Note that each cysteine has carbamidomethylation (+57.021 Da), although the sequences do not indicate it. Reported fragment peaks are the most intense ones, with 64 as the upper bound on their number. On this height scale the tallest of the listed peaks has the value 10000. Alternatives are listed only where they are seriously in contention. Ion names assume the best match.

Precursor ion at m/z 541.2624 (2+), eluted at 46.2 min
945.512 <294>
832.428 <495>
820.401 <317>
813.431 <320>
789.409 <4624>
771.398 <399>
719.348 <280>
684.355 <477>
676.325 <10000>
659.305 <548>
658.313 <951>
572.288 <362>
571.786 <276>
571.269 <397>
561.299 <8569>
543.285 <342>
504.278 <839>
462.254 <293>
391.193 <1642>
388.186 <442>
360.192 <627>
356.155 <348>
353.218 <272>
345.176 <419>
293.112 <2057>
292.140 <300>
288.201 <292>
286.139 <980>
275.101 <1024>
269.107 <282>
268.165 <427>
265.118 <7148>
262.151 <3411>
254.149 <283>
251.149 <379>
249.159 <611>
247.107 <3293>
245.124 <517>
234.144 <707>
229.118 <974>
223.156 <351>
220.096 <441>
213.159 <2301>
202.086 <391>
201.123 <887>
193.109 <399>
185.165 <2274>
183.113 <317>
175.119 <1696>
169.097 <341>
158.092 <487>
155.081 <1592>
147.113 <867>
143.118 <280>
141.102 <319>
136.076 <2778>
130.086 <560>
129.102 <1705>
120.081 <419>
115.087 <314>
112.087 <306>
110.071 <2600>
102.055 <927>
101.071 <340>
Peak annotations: 676.325 -> y6; 561.299 -> y5; 265.118 -> a2; 789.409 -> y7; 262.151 -> y2; 136.076 -> immonium Y; 293.112 -> b2; 175.119 -> y1; 391.193 -> y3; 275.101 -> b2-H2O; 286.139 -> int. IDG; 229.118 -> int. ID; 658.313 -> y6-H2O; 102.055 -> a1; 201.123 -> int. ID-CO; 504.278 -> y4; 659.305 -> y6-NH3; 245.124 -> y2-NH3; 158.092 -> y1-NH3; 388.186 -> b3-H2O; 771.398 -> y7-H2O; 543.285 -> y5-H2O; 112.087 -> immonium R-NH3
Shortlist: {"EYIDGLESR": 0.99}
PTMs: none
Formula: C46H72N12O18
Calculated monoisotopic mass: 1080.5088 Da
Mass error: +1.4 ppm
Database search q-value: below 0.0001
Protein: Cyclic AMP-responsive element-binding protein 3-like protein 4 (CREB3L4, Q8TEY5)
Protein positions: 240-248
Protein's organism: Homo sapiens
Neutral mass: 1080.510 Da
Order not shown by the fragments: E1-Y2

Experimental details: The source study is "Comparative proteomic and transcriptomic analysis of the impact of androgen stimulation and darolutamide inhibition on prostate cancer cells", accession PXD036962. The sample under study is from Homo sapiens. Androgen-sensitive VCaP prostate cancer cells were stimulated with the synthetic androgen R1881 and treated with the AR antagonist darolutamide, and profiled by label-free proteomics at two time points. The study compares protein responses with transcript responses to androgen stimulation and AR inhibition. Sample conditions: strain: VCaP; material: prostate cancer cell line. Digest: trypsin. For these measurements the instrument was Q Exactive Plus and fragmentation was done by HCD.